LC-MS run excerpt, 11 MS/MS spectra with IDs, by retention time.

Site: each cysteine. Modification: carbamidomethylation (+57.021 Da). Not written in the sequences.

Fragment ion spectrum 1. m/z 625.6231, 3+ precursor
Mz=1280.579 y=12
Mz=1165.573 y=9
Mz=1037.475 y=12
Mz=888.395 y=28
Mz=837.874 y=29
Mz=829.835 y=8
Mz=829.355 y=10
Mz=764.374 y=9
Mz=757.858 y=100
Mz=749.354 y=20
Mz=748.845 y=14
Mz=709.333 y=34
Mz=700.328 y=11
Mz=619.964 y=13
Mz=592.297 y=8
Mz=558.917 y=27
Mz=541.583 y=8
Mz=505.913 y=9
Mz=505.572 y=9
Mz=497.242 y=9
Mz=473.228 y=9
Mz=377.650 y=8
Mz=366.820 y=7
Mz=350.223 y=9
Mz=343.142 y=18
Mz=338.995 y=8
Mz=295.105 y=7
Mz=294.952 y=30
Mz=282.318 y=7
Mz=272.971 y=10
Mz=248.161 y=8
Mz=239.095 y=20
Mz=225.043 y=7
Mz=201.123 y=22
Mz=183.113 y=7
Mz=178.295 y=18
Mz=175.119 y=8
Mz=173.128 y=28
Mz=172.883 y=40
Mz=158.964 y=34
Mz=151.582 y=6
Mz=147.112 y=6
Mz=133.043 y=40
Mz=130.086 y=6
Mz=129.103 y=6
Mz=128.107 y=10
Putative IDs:
- VTCPHDKGSETAENTTK [firm, 99%]
What each peak is: {"147.112": "y1 +K", "248.161": "y2 +T", "592.297": "y5 +ENT", "764.374": "y7 +TA", "1037.475": "y10 +GSE", "1165.573": "y11 +K", "1280.579": "y12 +D", "709.333": "y13^2 +H", "757.858": "y14^2 +P", "505.572": "y14^3", "837.874": "y15^2 +C", "558.917": "y15^3", "888.395": "y16^2 +T", "201.123": "b2 +VT", "129.103": "y1-H2O", "130.086": "y1-NH3", "700.328": "y13-H2O^2", "748.845": "y14-H2O^2", "749.354": "y14-NH3^2", "829.355": "y15-NH3^2", "183.113": "b2-H2O", "343.142": "b3-H2O", "173.128": "a2", "133.043": "imm(C(cam))"}

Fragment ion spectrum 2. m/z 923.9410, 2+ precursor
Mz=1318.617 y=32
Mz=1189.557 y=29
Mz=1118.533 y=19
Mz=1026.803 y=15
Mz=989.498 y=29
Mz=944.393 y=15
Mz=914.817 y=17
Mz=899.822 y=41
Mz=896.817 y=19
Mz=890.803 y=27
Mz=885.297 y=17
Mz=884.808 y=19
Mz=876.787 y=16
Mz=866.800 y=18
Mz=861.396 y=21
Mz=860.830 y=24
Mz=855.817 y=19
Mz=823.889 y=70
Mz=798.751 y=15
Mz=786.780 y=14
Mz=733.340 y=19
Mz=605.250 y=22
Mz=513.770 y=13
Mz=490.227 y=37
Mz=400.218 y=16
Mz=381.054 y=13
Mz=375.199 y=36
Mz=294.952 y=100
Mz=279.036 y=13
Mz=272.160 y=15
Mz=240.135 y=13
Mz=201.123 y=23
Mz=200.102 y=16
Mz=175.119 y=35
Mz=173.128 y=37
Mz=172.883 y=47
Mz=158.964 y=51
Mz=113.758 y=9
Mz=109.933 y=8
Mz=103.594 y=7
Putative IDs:
- TVAQEEAEKQKDDAER [firm, 99%]
What each peak is: {"175.119": "y1 +R", "375.199": "y3 +AE", "490.227": "y4 +D", "605.250": "y5 +D", "733.340": "y6 +K", "861.396": "y7 +Q", "989.498": "y8 +K", "1118.533": "y9 +E", "1318.617": "y11 +EA", "823.889": "y14^2 +AQE", "201.123": "b2 +TV", "272.160": "b3 +A", "400.218": "b4 +Q", "173.128": "a2", "200.102": "int(AQ)"}

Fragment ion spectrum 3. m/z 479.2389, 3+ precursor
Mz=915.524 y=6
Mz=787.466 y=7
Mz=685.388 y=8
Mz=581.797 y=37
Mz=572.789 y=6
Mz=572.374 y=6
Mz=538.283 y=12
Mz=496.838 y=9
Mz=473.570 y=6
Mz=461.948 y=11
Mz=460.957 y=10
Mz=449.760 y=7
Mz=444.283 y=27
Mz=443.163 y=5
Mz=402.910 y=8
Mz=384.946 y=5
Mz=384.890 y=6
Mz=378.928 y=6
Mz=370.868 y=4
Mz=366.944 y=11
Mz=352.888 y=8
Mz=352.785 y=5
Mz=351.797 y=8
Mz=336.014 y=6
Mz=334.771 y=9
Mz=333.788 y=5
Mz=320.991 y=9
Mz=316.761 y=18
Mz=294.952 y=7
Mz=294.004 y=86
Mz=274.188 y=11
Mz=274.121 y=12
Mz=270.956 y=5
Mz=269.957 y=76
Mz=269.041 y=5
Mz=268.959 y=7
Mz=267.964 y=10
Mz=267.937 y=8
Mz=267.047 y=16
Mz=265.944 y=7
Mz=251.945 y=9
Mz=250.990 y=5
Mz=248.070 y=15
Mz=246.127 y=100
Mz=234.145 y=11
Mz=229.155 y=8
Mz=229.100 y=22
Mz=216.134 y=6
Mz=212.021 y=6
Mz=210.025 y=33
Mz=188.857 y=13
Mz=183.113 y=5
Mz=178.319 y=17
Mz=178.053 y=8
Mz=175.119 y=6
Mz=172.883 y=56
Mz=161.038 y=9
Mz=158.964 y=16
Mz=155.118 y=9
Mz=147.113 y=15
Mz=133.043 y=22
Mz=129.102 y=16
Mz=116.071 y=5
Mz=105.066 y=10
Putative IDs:
- CISCQNTKPLSK [firm, 99%]
What each peak is: {"147.113": "y1 +K", "234.145": "y2 +S", "444.283": "y4 +PL", "572.374": "y5 +K", "787.466": "y7 +NT", "915.524": "y8 +Q", "538.283": "y9^2 +C", "581.797": "y10^2 +S", "274.121": "b2 +CI", "129.102": "y1-H2O", "216.134": "y2-H2O", "572.789": "y10-H2O^2", "133.043": "a1", "246.127": "a2"}

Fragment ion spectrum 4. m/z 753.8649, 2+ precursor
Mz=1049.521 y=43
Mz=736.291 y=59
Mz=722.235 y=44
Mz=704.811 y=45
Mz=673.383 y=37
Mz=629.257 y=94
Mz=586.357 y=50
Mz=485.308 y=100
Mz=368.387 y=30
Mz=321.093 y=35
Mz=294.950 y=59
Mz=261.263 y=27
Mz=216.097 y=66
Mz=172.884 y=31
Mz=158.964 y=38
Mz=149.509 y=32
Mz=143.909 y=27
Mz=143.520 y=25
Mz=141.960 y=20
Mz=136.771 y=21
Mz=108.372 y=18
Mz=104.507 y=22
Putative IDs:
- TNNQSM(+15.99)AASTPLQK [good, 90%]
What each peak is: {"485.308": "y4", "586.357": "y5 +T", "673.383": "y6 +S", "1049.521": "y10", "216.097": "b2 +TN"}

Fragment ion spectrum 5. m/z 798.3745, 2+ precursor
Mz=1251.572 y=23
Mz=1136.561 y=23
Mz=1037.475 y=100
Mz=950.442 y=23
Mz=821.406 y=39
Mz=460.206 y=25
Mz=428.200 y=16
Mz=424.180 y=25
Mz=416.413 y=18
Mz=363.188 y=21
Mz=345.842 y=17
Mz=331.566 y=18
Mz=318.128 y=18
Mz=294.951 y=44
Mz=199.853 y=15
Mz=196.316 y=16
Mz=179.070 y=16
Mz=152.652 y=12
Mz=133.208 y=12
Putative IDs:
- AATTDVSEGNTSVSEK [good, 90%]
What each peak is: {"363.188": "y3 +SEK", "821.406": "y8", "950.442": "y9 +E", "1037.475": "y10 +S", "1251.572": "y12 +DV", "460.206": "b5", "318.128": "int(TTD)"}

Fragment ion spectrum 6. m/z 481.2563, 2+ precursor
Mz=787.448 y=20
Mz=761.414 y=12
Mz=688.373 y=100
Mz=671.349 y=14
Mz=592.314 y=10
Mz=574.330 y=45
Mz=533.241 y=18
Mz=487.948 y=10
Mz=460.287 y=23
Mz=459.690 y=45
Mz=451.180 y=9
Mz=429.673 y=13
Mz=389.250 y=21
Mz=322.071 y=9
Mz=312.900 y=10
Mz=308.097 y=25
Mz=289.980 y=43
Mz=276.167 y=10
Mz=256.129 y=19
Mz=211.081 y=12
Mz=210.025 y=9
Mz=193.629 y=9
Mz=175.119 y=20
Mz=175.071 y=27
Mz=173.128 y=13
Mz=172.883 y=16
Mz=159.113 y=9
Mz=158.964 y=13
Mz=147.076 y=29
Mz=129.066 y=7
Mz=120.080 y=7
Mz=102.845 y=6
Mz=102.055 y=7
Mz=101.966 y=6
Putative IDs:
- SSVNNALTR [firm, 99%]
What each peak is: {"175.119": "y1 +R", "276.167": "y2 +T", "389.250": "y3 +L", "460.287": "y4 +A", "574.330": "y5 +N", "688.373": "y6 +N", "787.448": "y7 +V", "175.071": "b2 +SS", "671.349": "y6-NH3", "256.129": "b3-H2O", "147.076": "a2"}

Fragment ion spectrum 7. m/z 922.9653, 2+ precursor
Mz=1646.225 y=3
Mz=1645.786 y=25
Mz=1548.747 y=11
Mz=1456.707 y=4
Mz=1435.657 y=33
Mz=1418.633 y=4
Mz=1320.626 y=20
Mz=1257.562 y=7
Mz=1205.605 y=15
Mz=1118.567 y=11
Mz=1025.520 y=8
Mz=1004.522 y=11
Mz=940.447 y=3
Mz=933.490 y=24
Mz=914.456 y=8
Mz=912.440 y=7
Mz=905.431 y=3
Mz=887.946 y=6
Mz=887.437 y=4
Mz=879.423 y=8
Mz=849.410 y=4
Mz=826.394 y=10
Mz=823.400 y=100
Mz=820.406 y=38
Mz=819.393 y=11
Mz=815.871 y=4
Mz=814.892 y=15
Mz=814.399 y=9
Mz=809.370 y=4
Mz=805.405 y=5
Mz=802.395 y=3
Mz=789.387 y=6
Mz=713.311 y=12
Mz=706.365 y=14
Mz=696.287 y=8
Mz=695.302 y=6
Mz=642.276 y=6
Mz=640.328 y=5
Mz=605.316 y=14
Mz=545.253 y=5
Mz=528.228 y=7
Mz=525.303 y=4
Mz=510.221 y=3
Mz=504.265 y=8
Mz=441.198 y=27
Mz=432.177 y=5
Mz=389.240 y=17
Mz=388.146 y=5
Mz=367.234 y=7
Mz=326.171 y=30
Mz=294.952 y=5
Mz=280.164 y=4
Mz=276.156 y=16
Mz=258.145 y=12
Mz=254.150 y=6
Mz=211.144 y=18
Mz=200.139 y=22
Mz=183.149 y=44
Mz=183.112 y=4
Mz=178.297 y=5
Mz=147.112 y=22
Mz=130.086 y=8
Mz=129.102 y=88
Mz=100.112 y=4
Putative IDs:
- AKPLDDSNAINTTDLEK [firm, 99%]
What each peak is: {"147.112": "y1 +K", "276.156": "y2 +E", "389.240": "y3 +L", "504.265": "y4 +D", "605.316": "y5 +T", "706.365": "y6 +T", "820.406": "y7 +N", "933.490": "y8 +I", "1004.522": "y9 +A", "1118.567": "y10 +N", "1205.605": "y11 +S", "1320.626": "y12 +D", "1435.657": "y13 +D", "1548.747": "y14 +L", "1645.786": "y15 +P", "823.400": "y15^2", "887.437": "y16^2 +K", "200.139": "b2 +AK", "525.303": "b5 +PLD", "640.328": "b6 +D", "912.440": "b9 +SNA", "1025.520": "b10 +I", "1456.707": "b14", "129.102": "y1-H2O", "130.086": "y1-NH3", "258.145": "y2-H2O", "802.395": "y7-H2O", "1418.633": "y13-NH3", "814.399": "y15-H2O^2", "814.892": "y15-NH3^2", "183.112": "b2-NH3", "280.164": "b3-NH3", "914.456": "p-NH3^2", "183.149": "int(PL-CO)", "211.144": "int(PL)", "326.171": "int(PLD)", "388.146": "int(DSNA)", "441.198": "int(PLDD)", "528.228": "int(PLDDS)", "642.276": "int(PLDDSN)", "887.946": "y16^2 M+1"}

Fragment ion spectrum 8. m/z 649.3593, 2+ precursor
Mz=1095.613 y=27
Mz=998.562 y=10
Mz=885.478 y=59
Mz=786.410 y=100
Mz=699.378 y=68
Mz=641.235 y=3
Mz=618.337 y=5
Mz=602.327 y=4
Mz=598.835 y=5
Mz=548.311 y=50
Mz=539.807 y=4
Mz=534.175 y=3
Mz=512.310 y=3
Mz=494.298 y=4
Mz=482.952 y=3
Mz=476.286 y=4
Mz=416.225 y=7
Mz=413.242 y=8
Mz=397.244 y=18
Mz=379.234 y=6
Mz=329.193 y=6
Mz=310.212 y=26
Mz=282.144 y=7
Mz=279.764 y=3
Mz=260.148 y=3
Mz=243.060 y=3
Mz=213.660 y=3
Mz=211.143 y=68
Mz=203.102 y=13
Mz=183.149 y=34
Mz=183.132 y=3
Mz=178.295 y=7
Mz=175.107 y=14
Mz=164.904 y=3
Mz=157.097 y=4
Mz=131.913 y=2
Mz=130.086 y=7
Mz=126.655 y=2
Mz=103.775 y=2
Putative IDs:
- TTPLVSPSVSPGR [firm, 99%]
What each peak is: {"329.193": "y3 +PGR", "416.225": "y4 +S", "602.327": "y6 +SV", "699.378": "y7 +P", "786.410": "y8 +S", "885.478": "y9 +V", "998.562": "y10 +L", "1095.613": "y11 +P", "548.311": "y11^2", "598.835": "y12^2 +T", "203.102": "b2 +TT", "413.242": "b4 +PL", "512.310": "b5 +V", "282.144": "b3-H2O", "494.298": "b5-H2O", "175.107": "a2", "183.149": "int(PL-CO)", "211.143": "int(PL)", "310.212": "int(PLV)", "397.244": "int(PLVS)"}

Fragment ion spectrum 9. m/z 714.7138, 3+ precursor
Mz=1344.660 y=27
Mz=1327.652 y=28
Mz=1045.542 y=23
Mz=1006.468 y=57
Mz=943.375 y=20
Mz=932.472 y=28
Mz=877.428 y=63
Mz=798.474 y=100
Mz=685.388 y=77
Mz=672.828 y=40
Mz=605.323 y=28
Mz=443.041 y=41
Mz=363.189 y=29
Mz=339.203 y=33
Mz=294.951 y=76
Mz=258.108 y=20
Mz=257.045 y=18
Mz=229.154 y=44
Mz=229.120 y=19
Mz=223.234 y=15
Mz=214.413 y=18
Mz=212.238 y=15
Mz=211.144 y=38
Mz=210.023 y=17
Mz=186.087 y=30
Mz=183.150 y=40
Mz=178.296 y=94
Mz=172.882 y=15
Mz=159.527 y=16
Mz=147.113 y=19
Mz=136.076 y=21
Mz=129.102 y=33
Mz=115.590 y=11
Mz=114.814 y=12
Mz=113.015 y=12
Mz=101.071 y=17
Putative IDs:
- KLESNILPLQESNAELSEK [good, 90%]
What each peak is: {"147.113": "y1 +K", "363.189": "y3 +SE", "605.323": "y5 +EL", "877.428": "y8 +SNA", "1006.468": "y9 +E", "1344.660": "y12 +PLQ", "672.828": "y12^2", "685.388": "b6", "798.474": "b7 +L", "129.102": "y1-H2O", "1327.652": "y12-NH3", "339.203": "int(PLQ)", "101.071": "imm(Q)"}

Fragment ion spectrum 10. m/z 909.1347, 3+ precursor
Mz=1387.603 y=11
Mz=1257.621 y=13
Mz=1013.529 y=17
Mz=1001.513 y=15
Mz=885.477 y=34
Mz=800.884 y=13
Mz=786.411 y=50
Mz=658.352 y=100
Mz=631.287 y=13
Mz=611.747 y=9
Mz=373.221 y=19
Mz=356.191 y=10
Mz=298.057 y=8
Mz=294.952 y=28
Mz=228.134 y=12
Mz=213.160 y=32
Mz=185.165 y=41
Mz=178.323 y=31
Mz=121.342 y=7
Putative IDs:
- VITSDDIKEPLSGEDLQVQPSTPTR [good, 90%]
What each peak is: {"373.221": "y3 +PTR", "658.352": "y6 +PST", "786.411": "y7 +Q", "885.477": "y8 +V", "1013.529": "y9 +Q", "213.160": "b2 +VI", "631.287": "b6", "1001.513": "b9 +IKE", "356.191": "y3-NH3", "185.165": "a2", "228.134": "int(QV)"}

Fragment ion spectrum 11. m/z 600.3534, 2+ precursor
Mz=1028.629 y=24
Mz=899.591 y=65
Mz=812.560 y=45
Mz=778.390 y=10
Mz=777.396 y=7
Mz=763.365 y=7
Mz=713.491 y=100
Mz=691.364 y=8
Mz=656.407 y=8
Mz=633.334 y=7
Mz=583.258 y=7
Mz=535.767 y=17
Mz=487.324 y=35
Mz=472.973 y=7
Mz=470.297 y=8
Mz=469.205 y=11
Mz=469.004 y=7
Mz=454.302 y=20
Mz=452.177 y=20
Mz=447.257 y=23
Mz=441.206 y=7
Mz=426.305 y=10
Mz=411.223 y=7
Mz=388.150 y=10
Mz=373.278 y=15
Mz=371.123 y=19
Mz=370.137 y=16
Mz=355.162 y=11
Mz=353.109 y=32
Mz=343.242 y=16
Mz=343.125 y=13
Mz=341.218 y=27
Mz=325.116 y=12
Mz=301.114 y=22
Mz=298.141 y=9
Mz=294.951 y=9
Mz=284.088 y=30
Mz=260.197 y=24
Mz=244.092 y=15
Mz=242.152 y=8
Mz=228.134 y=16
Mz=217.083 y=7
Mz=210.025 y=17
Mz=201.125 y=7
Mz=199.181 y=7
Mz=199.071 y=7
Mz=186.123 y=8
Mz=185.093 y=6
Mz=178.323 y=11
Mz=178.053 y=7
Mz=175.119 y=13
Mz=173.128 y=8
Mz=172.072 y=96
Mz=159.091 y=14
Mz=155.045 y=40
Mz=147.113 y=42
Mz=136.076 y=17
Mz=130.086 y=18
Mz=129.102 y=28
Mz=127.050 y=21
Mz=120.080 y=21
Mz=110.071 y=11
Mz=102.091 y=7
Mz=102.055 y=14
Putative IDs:
- GNESVLLNIIK [firm, 99%]
What each peak is: {"147.113": "y1 +K", "260.197": "y2 +I", "373.278": "y3 +I", "487.324": "y4 +N", "713.491": "y6 +LL", "812.560": "y7 +V", "899.591": "y8 +S", "1028.629": "y9 +E", "172.072": "b2 +GN", "301.114": "b3 +E", "388.150": "b4 +S", "129.102": "y1-H2O", "130.086": "y1-NH3", "470.297": "y4-NH3", "155.045": "b2-NH3", "284.088": "b3-NH3", "370.137": "b4-H2O", "371.123": "b4-NH3", "469.205": "b5-H2O", "199.071": "int(ES-H2O)", "217.083": "int(ES)", "228.134": "int(LN)", "244.092": "int(NE)", "341.218": "int(LLN)", "454.302": "int(LLNI)", "102.055": "imm(E)"}

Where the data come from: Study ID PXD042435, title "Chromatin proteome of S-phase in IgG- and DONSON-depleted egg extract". Sample origin: Xenopus laevis. Experimental condition: material: egg extract replicating chromatin; fraction: band 02. Digest: trypsin. Spectra from Orbitrap Fusion Lumos.